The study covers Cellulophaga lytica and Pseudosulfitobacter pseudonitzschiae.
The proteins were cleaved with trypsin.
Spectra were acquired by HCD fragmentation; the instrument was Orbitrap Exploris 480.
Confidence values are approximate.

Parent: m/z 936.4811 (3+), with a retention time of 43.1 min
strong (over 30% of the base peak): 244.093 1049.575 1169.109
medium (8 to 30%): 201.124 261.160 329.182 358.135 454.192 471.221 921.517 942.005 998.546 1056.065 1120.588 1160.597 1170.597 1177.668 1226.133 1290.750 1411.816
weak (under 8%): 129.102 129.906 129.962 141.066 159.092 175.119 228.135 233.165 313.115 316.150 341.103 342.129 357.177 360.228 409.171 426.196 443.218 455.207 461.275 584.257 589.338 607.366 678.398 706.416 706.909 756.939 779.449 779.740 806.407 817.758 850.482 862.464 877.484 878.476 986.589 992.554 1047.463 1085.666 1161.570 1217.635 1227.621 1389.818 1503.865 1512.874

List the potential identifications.
AGDINPEDIESYNVLKGAAATALYGVR
Probability: 99%

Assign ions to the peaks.
175.119 -> y1; 228.135 -> int IN; 244.093 -> b3; 329.182 -> a4; 342.129 -> int PED; 357.177 -> b4; 454.192 -> b5-NH3; 471.221 -> b5; 584.257 -> int PEDIE; 589.338 -> y12^2; 678.398 -> y6; 779.449 -> y7; 850.482 -> y8; 877.484 -> y17^2; 921.517 -> y9; 942.005 -> y18^2; 992.554 -> y10; 998.546 -> y19^2; 1049.575 -> y11; 1056.065 -> y20^2; 1120.588 -> y21^2; 1160.597 -> y22-NH3^2; 1169.109 -> y22^2; 1177.668 -> y12; 1226.133 -> y23^2; 1290.750 -> y13; 1389.818 -> y14; 1503.865 -> y15
Likely also present: IFVTPTQVVENGTLLIK [z=2] - 261.160 -> b2; 360.228 -> b3; 461.275 -> b4; 986.589 -> y9; 1411.816 -> y13; 1512.874 -> y14